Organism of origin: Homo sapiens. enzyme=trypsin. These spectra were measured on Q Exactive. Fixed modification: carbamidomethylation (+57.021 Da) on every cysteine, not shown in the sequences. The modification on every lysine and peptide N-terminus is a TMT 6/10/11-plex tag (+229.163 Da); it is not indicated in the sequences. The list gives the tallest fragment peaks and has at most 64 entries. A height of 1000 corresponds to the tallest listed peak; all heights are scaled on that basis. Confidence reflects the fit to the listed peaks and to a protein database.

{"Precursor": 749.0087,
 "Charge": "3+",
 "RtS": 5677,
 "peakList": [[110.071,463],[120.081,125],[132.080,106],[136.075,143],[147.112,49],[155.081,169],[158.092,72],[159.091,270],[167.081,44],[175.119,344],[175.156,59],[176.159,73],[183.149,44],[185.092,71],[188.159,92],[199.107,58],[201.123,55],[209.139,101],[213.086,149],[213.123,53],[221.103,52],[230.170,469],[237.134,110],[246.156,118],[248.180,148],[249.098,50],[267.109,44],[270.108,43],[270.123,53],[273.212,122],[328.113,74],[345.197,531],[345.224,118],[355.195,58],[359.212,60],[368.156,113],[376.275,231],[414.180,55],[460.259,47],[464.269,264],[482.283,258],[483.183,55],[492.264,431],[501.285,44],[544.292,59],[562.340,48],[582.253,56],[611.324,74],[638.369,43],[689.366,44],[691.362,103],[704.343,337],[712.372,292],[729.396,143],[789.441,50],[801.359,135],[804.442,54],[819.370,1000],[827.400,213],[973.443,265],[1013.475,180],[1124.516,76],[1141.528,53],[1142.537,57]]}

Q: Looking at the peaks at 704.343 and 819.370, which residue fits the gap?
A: Gap: 115.027 | Match: aspartate (D) | Residue mass: 115.027

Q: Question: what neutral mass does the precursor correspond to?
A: 2244.004 Da, which is the difference m/z − 1.00728 multiplied by 3.

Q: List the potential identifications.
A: {"DFPDDPGMQWDTEHVAR": "high, 99%"}

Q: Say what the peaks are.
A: y_1 175.119, y_2 246.156, y_3 345.224, y_4 482.283, y_5 611.324, y_6 712.372, y_7 827.400, y_8 1013.475, y_9 1141.528, b_1 345.197, b_2 492.264, b_4 704.343, b_5 819.370, b_7 973.443, y_1-17 158.092, y_9-17 1124.516, b_5-18 801.359, a_2 464.269, int PG 155.081, int PD-28 185.092, int HV-28 209.139, int PD 213.086, int HV 237.134, int EH-18 249.098, int EH 267.109, int DPG 270.108, int PDD 328.113, int TEH 368.156, int PGMQ 414.180, int DTEH 483.183, imm(H) 110.071, imm(F) 120.081, imm(W) 159.091, tag ion 230.170, y_9+i 1142.537

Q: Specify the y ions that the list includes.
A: y1, y2, y3, y4, y5, y6, y7, y8 and y9.

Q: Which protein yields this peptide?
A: N-acetylglucosaminyl-phosphatidylinositol de-N-acetylase (PIGL, Q9Y2B2), residues 113 to 129.

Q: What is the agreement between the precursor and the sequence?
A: Compared with the calculated m/z (749.0109), the error amounts to -2.9 ppm.

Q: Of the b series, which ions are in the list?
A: b1, b2, b4, b5 and b7.